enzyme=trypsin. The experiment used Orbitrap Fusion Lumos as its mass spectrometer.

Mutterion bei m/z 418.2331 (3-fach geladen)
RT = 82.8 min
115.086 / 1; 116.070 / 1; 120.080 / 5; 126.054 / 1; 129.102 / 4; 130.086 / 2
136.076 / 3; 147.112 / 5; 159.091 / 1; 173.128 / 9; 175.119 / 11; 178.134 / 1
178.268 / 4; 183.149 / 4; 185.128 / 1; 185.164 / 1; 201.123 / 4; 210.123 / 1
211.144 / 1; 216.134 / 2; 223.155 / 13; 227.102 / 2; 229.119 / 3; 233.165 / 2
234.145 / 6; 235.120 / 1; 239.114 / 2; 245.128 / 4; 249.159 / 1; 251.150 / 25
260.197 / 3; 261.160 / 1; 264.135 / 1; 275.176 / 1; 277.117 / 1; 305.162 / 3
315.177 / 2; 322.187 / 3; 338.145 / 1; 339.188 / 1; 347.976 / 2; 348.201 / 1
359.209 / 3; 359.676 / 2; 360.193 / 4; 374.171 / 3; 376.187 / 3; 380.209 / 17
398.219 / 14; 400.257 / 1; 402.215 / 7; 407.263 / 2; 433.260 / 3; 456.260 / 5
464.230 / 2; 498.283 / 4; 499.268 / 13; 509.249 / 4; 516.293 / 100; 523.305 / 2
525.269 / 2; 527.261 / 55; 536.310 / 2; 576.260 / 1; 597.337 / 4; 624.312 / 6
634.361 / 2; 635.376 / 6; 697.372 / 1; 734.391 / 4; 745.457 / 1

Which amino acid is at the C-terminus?
Arginine, i.e. R.

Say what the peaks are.
Imm-F (120.08), y1 (175.12), internal-PI-CO (183.15), y3^2 (210.12), internal-PI (211.14), a2 (223.16), internal-EP (227.10), internal-LF-CO (233.17), internal-PF (245.13), b2 (251.15), internal-LF (261.16), b4^2 (264.14), internal-FE (277.12), y2-NH3 (305.16), y2 (322.19), internal-FEP (374.17), b3-H2O (380.21), b3 (398.22), y3-NH3 (402.22), y4-H2O (498.28), y4-NH3 (499.27), b4-H2O (509.25), y4 (516.29), b4 (527.26), b5 (624.31)

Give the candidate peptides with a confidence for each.
HLFEPIPPFR
Match probability: 0.99
Lower-ranked matches: none

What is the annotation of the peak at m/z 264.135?
m/z 264.135 corresponds to b4^2, i.e. the first 4 residues (HLFE), charge 2+.